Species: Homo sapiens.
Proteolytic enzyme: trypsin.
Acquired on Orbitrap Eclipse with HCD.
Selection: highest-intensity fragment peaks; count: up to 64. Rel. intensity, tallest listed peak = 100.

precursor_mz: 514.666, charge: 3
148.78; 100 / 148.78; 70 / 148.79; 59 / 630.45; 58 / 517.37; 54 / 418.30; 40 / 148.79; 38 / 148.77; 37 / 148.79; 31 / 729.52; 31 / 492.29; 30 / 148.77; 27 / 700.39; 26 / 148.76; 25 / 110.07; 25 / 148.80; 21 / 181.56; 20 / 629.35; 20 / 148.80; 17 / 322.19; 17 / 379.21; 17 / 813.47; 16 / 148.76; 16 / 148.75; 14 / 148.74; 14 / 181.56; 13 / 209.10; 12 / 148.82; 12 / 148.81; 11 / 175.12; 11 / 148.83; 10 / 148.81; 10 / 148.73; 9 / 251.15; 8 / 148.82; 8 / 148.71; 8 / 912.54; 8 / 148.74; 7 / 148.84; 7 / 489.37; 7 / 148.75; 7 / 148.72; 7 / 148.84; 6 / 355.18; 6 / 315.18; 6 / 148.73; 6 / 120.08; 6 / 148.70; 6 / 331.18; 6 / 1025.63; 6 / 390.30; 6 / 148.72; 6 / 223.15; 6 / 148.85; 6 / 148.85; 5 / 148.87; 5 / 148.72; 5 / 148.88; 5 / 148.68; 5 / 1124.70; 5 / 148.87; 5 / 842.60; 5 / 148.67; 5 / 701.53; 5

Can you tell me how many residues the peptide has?
The peptide has 11 residues.

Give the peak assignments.
110.07  imm(H)
120.08  imm(F)
175.12  y(1)
315.18  y(5)++
322.19  internal LAH
379.21  y(3)
390.30  a(1)
418.30  b(1)
489.37  a(2)
492.29  y(4)
517.37  b(2)
629.35  y(5)
630.45  b(3)
700.39  y(6)
701.53  a(4)
729.52  b(4)
813.47  y(7)
842.60  b(5)
912.54  y(8)
1025.63  y(9)
1124.70  y(10)

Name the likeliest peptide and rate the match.
(+304.21)-LVLVLAHLFGR
Match probability: 0.99

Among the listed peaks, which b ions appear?
b1, b2, b3, b4 and b5.

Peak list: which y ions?
y1, y3, y4, y5, y6, y7, y8, y9 and y10.